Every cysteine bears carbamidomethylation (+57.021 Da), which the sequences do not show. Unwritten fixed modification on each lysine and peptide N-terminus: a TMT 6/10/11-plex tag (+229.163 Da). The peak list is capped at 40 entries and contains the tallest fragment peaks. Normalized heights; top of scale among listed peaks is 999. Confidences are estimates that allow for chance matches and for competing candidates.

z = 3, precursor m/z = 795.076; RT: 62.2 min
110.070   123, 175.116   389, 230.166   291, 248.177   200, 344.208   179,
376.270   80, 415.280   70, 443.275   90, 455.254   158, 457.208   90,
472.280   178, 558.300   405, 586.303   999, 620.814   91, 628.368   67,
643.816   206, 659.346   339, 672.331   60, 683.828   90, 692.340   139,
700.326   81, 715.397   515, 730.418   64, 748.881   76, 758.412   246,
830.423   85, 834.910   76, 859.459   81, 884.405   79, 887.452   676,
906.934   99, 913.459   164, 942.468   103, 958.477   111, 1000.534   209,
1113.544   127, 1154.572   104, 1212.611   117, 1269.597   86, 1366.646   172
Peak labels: y11^2 586.303 | b6 887.452 | y7 715.397 | b3 558.300 | y1 175.116 | b4 659.346 | intact tag 230.166 | b5 758.412 | b7 1000.534 | y12^2 643.816 | b1 344.208 | y4 472.280 | y13-NH3 1366.646 | y17^2 913.459 | y4-NH3 455.254 | y13^2 692.340 | b9 1212.611 | y9 958.477 | y11-NH3 1154.572 | b15^2 906.934 | y13-NH3^2 683.828 | int. DGRQ 457.208 | b2 443.275 | y12-NH3 1269.597 | y8 830.423 | a6 859.459 | y14^2 748.881 | b13^2 834.910 | a2 415.280 | y6 628.368 | a5 730.418
Suggested sequence: NVDTVEIPDGRQDSGVPSLR (99%)
Modifications: only the fixed ones
Chemical formula: C97[13C]4H168N29[15N]O36
Backbone bonds with an ion: 16 of 19
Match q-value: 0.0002
Source protein: Immunity-related GTPase family Q protein (Irgq, Q8VIM9)
Species: Mus musculus

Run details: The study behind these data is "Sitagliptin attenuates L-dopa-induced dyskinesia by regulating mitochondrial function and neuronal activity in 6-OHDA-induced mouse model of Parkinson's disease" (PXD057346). The sample was prepared from Mus musculus. Sample details: run type: fraction series; material: striatum; mixed conditions: vehicle + L-dopa and sitagliptin + L-dopa; fraction: fraction 07. enzyme=trypsin. Precursors were fragmented using HCD; instrument: Orbitrap Exploris 240.